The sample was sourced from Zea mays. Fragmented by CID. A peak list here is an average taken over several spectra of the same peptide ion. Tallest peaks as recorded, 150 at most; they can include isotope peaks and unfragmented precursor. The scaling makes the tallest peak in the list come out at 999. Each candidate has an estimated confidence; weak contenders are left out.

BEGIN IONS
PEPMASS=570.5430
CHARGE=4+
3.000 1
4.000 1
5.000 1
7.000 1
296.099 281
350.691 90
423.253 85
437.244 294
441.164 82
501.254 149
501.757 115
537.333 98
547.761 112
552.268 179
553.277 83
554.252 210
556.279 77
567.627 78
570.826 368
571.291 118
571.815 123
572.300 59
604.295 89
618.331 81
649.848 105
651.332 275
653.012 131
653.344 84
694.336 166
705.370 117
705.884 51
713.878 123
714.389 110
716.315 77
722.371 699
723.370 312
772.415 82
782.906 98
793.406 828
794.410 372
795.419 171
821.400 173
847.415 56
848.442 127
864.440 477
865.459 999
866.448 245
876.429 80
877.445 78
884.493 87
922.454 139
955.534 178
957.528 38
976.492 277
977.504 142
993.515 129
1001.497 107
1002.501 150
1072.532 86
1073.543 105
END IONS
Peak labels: a2 = 296.099 | y3 = 437.244 | y9²⁺ = 501.254 | y9²⁺ 13C = 501.757 | y4 = 552.268 | y4 13C = 553.277 | y15³⁺ = 567.627 | b10²⁺ = 604.295 | y12²⁺ = 649.848 | y5 = 651.332 | y13²⁺ = 713.878 | y13²⁺ 13C = 714.389 | y6 = 722.371 | y6 13C = 723.370 | y7 = 793.406 | y7 13C = 794.410 | y7 13C2 = 795.419 | y8-NH3 = 847.415 | y8 = 864.440 | y16-H2O²⁺ = 877.445 | y9 = 1001.497 | y10 = 1072.532 | y10 13C = 1073.543
Match: C[+57.0215]YLAAHHQILAHAAAVDVYR
Confidence: 0.99
Also possible: none found
Modifications: carbamidomethylation on C1 | Formula: C102H155N31O27S | Monoisotopic mass: 2278.1429 Da